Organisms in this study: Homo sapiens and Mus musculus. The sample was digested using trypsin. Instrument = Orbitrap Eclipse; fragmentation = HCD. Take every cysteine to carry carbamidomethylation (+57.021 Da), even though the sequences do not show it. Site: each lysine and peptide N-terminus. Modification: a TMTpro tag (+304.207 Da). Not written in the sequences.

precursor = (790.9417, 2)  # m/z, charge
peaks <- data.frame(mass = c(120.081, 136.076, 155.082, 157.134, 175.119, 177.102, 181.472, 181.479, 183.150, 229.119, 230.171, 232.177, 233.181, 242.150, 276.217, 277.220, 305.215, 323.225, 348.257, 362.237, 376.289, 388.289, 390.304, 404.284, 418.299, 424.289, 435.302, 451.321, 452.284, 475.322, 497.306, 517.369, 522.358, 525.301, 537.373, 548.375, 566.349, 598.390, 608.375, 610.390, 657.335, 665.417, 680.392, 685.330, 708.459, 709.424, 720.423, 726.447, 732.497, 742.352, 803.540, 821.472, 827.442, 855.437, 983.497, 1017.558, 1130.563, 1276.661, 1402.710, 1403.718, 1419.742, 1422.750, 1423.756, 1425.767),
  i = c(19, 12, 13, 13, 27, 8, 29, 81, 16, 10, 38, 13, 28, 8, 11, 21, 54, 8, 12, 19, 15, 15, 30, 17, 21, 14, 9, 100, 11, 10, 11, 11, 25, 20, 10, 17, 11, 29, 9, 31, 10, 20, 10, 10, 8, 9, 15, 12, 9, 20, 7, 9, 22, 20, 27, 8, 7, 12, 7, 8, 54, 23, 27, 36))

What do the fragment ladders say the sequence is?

The neutral mass of the precursor (m/z 790.9417, 2+) is 1579.869 Da.

Start at 19.018 (water plus a proton) and follow the y series from the C-terminus:
y1 451.321: +432.303 = K(+304.21)
y2 598.390: +147.069 = F
y3 726.447: +128.057 = Q
Beyond the last y ion, up to the whole peptide (MH+): 854.43 = a gap that this step does not resolve

Stepping through the b ions from the N-terminus, beginning from a proton (1.007):
b1 362.237: +361.230 = G with the terminal +304.21
b2 525.301: +163.064 = Y
b3 685.330: +160.029 = C(+57.02)
b4 742.352: +57.022 = G
b5 855.437: +113.085 = L/I
b6 983.497: +128.060 = Q
b7 1130.563: +147.066 = F
MH+ minus water minus the last b ion: 432.30 = K(+304.21)

The matching peptide is GYCGLQFK; 1579.868 Da is its calculated mass. The mass differences alone cannot distinguish L from I.

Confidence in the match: almost certain
Peak labels: 120.081 imm(F) | 136.076 imm(Y) | 305.215 intact tag | 362.237 b(1) | 451.321 y(1) | 497.306 a(2) | 525.301 b(2) | 598.390 y(2) | 657.335 a(3) | 685.330 b(3) | 709.424 y(3)-NH3 | 726.447 y(3) | 742.352 b(4) | 827.442 a(5) | 855.437 b(5) | 983.497 b(6) | 1130.563 b(7)